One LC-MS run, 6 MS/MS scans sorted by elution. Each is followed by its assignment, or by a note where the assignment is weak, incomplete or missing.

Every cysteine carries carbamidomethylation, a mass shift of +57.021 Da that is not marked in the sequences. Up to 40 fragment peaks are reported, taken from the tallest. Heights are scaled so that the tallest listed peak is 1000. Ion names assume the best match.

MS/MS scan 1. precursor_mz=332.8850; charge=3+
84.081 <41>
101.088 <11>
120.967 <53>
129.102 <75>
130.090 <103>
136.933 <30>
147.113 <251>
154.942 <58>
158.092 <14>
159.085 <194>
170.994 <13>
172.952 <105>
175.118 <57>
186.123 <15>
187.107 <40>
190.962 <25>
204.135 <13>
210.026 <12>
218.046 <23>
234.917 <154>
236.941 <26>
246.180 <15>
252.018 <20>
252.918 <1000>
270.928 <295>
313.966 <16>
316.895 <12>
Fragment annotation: no assignments
Suggested sequence: no confident match
Measured neutral mass: 995.633 Da

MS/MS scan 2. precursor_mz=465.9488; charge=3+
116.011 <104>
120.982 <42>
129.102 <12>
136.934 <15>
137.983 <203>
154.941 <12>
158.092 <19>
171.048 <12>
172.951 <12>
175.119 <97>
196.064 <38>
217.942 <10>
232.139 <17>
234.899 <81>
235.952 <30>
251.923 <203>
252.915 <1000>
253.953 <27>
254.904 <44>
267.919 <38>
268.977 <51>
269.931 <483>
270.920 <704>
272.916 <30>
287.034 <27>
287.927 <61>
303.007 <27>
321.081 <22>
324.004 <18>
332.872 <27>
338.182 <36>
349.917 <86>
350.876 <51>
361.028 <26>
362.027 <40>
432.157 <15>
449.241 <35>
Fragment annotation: no assignments
Suggested sequence: none found
Measured neutral mass: 1394.825 Da

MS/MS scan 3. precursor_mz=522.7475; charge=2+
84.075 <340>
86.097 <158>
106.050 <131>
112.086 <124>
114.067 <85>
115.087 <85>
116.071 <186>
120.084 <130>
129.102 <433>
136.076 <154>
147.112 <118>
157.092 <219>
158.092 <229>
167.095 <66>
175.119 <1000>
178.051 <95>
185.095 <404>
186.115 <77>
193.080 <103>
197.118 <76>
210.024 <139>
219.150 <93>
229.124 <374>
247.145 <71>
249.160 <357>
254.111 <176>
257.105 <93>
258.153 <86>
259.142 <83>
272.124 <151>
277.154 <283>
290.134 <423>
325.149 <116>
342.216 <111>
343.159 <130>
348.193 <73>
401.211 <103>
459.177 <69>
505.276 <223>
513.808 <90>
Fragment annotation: no assignments
Suggested sequence: unidentified
Measured neutral mass: 1043.480 Da

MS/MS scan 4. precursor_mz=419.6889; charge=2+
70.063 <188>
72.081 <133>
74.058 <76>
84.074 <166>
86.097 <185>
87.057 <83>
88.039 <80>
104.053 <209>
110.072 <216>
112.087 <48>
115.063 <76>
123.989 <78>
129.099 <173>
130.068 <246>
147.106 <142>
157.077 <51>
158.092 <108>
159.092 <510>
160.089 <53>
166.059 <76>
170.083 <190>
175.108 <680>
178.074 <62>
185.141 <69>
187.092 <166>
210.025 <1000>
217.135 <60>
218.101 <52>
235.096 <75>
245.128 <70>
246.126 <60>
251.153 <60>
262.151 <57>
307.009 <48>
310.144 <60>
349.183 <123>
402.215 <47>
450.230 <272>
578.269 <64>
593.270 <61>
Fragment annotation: no assignments
Suggested sequence: not identified
Measured neutral mass: 837.363 Da

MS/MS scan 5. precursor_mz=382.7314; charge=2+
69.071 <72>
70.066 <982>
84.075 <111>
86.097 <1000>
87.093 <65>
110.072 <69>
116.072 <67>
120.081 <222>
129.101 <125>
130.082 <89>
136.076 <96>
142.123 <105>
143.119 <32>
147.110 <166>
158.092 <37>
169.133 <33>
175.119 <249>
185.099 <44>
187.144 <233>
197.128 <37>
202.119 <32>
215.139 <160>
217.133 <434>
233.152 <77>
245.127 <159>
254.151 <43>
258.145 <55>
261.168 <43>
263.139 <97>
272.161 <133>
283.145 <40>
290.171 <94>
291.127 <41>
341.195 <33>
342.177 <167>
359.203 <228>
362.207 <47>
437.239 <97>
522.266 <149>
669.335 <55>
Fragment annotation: no assignments
Suggested sequence: none found
Measured neutral mass: 763.448 Da

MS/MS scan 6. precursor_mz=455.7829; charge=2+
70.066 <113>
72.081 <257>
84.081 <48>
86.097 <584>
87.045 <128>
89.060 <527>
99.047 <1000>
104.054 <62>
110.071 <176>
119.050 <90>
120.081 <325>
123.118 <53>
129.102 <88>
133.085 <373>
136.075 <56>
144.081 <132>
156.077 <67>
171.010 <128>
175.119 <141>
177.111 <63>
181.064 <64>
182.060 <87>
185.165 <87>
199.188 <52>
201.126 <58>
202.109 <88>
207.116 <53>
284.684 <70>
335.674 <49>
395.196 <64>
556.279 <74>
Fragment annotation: no assignments
Suggested sequence: no peptide assigned
Measured neutral mass: 909.551 Da

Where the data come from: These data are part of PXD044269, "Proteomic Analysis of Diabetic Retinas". The sample under study is from Mus musculus. The study asks how diabetes changes the retinal proteome and O-glycoproteome in mice. Retinas from streptozotocin-induced diabetic and vehicle-treated control mice were taken 12 weeks after injection and analysed by global GeLC-MS/MS proteomics, with a separate O-glycan enriched workflow. The sample: strain: C57BL/6J; material: retina; extract: global proteome (no glycan enrichment). Digestion: trypsin. Spectra from LTQ Orbitrap Velos.